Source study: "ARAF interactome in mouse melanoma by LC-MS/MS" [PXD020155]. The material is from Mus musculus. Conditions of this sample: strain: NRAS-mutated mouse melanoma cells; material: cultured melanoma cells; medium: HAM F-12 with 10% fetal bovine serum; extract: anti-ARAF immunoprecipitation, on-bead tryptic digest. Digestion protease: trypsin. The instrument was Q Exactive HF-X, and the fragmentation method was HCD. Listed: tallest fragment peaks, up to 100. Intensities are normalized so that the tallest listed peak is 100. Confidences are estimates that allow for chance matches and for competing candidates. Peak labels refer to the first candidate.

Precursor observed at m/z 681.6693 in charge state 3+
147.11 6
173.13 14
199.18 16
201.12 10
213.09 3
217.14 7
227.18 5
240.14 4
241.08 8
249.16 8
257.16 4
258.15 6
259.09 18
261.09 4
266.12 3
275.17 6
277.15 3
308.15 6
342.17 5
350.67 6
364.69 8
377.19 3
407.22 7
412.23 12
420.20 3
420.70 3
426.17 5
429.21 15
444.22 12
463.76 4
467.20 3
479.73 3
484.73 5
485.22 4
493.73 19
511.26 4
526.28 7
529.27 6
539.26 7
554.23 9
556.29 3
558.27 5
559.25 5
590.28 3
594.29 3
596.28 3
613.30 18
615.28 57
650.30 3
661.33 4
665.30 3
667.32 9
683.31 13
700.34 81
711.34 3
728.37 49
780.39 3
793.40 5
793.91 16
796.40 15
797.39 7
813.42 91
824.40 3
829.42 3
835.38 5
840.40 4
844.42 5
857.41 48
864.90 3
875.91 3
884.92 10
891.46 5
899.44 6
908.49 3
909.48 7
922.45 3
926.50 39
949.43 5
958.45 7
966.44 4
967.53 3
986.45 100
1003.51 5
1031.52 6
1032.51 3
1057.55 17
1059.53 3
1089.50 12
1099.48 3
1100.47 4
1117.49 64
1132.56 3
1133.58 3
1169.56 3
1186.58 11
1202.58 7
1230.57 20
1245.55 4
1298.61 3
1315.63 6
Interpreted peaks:
mz,ion
986.45,b9
813.42,y7
700.34,y6
1117.49,b10
615.28,b6
728.37,b7
857.41,b8
926.50,y8
1230.57,b11
493.73,b9 2+
613.30,y5
259.09,int(EE)
1057.55,y9
199.18,int(IL-CO)
429.21,b8 2+
796.40,y7-NH3
173.13,int(LS-CO)
683.31,y6-NH3
412.23,y3
444.22,b4
1089.50,a10
1186.58,y10
884.92,b16 2+
201.12,int(LS)
241.08,int(EE-H2O)
364.69,b7 2+
909.48,y8-NH3
958.45,a9
526.28,y4
407.22,y7 2+
1202.58,a11
258.15,y2-NH3
147.11,y1
350.67,y6 2+
275.17,y2
1315.63,y11
529.27,y9 2+
308.15,b6 2+
558.27,b5
559.25,b10 2+
227.18,int(IL)
426.17,int(SSNH)
484.73,b9-H2O 2+
485.22,b9-NH3 2+
261.09,int(EM)
463.76,y8 2+
257.16,y2-H2O
1100.47,b10-NH3
1169.56,y10-NH3
467.20,int(SNHQ)
908.49,y8-H2O
420.70,b8-NH3 2+
711.34,b7-NH3
596.28,y5-NH3
266.12,int(HQ)
1298.61,y11-NH3
1099.48,b10-H2O
420.20,b8-H2O 2+
875.91,b16-H2O 2+
Peptide call: RATDNGLEEMILSSNHQK - 99%
PTMs: none
Molecular formula: C83H139N27O31S
Theoretical neutral mass: 2041.9851 Da
Share of listed intensity explained: 83%
Organism: Mus musculus